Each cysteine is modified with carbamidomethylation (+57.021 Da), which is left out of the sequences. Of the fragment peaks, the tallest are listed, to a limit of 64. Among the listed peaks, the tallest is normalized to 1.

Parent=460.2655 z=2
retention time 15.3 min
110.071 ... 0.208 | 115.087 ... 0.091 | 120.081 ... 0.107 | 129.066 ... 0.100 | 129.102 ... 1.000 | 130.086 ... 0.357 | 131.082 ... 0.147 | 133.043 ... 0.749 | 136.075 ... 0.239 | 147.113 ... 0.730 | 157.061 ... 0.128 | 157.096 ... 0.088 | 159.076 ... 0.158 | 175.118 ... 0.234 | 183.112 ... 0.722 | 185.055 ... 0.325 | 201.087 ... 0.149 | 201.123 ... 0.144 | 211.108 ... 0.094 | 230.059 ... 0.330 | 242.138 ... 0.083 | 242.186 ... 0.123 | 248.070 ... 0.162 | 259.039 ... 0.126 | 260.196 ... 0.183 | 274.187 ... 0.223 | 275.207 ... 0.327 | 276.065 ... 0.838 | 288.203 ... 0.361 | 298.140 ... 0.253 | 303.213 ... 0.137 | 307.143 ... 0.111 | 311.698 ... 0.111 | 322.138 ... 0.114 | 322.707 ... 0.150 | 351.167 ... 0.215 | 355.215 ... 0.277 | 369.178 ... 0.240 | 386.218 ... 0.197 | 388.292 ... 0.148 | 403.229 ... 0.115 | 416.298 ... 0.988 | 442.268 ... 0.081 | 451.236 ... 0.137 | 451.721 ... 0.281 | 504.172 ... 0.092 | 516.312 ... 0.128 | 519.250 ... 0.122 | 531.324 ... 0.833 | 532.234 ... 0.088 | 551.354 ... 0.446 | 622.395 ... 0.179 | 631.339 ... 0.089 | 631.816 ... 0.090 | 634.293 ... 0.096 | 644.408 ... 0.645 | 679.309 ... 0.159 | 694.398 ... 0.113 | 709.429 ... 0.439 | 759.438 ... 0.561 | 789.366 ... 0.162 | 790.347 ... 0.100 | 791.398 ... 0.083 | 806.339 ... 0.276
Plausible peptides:
#1 [Glu->pyro-Glu]-EVSAYIKK	70%
Identified fragments: {"y1-H2O": 129.102, "y1-NH3": 130.086, "immonium Y": 136.075, "y1": 147.113, "a2": 183.112, "b2": 211.108, "y2": 275.207, "b3": 298.140, "y5++": 311.698, "internal-SAY": 322.138, "b4-H2O": 351.167, "y6++": 355.215, "b4": 369.178, "y3": 388.292, "b5": 532.234, "y4": 551.354, "y5": 622.395, "y6": 709.429}

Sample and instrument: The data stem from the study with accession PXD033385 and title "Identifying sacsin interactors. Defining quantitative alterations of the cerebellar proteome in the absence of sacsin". Species in the dataset: Homo sapiens and Mus musculus. Sample details: strain: C57BL/6; material: cerebellum; genotype: Sacs knockout; extract: whole tissue lysate (8 M urea); method: Orbitrap Exploris 480. Protease: trypsin. Fragmentation mode: HCD.